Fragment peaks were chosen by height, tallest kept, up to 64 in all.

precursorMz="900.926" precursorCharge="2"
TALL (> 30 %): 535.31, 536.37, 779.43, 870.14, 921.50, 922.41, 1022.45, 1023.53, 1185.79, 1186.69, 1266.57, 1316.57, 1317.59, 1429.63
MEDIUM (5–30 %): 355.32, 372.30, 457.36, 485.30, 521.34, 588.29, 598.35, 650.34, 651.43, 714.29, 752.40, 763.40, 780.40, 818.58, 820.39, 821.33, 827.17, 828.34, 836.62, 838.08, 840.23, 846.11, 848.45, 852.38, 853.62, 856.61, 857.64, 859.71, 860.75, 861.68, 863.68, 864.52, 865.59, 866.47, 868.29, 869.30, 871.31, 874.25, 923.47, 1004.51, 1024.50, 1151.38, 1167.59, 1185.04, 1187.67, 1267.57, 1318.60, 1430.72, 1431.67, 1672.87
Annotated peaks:
  1185.79 y9
  1022.45 y8
  535.31 y3
  1316.57 y10
  1317.59 y10 isotope
  921.50 y7
  1023.53 y8 isotope
  1429.63 y11
  536.37 y3 isotope
  1266.57 b12
  1186.69 y9 isotope
  922.41 y7 isotope
  779.43 b7
  1430.72 y11 isotope
  864.52 y6
  650.34 y4
  1672.87 y14
  485.30 b5
  1267.57 b12 isotope
  372.30 b4
  763.40 y5
  457.36 a5
  588.29 a6
  1004.51 y8-H2O
  780.40 b7 isotope
  355.32 b4-NH3
  1167.59 y9-H2O
  598.35 b6-H2O
Best candidate: KGADIMYTGTLDC(+71.04)WR (moderate, 70%)
Measured neutral mass: 1799.837 Da

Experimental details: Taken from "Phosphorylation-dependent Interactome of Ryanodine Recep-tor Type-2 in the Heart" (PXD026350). Source species: Mus musculus. The study maps proteins that bind the cardiac ryanodine receptor RyR2 in mouse ventricles and asks how phosphorylation at serine 2814 changes these interactions. Wild-type ventricular lysates were pulled down with anti-RyR2 antibody, IgG isotype control or beads only. Parallel anti-RyR2 pull-downs were done from wild-type, S2814A (non-phosphorylatable) and S2814D (phosphomimetic) knock-in mice. Sample details: material: heart ventricle lysate; treatment: IgG isotype control antibody. The peptides result from digestion with trypsin. Setup: LTQ Orbitrap Discovery, CID. Low-resolution MS/MS; allow 0.5 m/z on fragment masses.